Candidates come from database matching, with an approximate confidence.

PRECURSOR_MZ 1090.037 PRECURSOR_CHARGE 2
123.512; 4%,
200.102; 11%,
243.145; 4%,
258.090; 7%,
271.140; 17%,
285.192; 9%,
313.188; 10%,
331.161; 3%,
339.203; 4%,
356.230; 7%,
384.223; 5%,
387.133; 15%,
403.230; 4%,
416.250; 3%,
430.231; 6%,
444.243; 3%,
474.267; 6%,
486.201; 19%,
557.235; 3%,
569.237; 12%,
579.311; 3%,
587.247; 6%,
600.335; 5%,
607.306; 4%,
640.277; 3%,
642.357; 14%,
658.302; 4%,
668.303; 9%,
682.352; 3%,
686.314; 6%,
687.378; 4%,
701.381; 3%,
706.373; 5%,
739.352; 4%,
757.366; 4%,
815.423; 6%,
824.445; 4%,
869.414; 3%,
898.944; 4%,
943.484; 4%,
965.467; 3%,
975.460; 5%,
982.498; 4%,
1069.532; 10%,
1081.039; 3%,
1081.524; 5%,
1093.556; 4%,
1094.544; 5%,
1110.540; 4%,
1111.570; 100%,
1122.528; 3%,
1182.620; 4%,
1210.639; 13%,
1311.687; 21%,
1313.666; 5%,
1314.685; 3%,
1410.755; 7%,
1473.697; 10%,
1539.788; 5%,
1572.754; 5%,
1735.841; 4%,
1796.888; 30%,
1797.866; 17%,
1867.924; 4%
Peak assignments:
403.230	y4+
474.267	y5+
687.378	y7+
824.445	y8+
982.498	y10+
1069.532	y11+
1182.620	y12+
1313.666	y13+
1473.697	y14+
1572.754	y15+
1735.841	y16+
331.161	b3+
444.243	b4+
607.306	b5+
706.373	b6+
1110.540	b9+
965.467	y10-NH3+
416.250	a4+
579.311	a5+
1081.039	precursor-H2O++
1081.524	precursor-NH3++
Hits: {"KSDIYVC[+57.0215]MISSAHNVAAQGK": 0.99}
Chemical formula: C92H151N27O30S2 | Intensity explained: 18% | Bonds covered: 12 of 19 | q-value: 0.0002 | Taxon: Bos taurus | Neutral mass: 2178.059 Da

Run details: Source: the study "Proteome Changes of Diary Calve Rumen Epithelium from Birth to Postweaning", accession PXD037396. Derived from Bos taurus. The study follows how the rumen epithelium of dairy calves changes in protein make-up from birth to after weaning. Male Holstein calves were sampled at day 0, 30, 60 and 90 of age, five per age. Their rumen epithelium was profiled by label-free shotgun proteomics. Experimental condition: strain: Holstein; material: rumen epithelium. enzyme=trypsin. The fragmentation method was HCD, and the measurements were made on Q Exactive HF.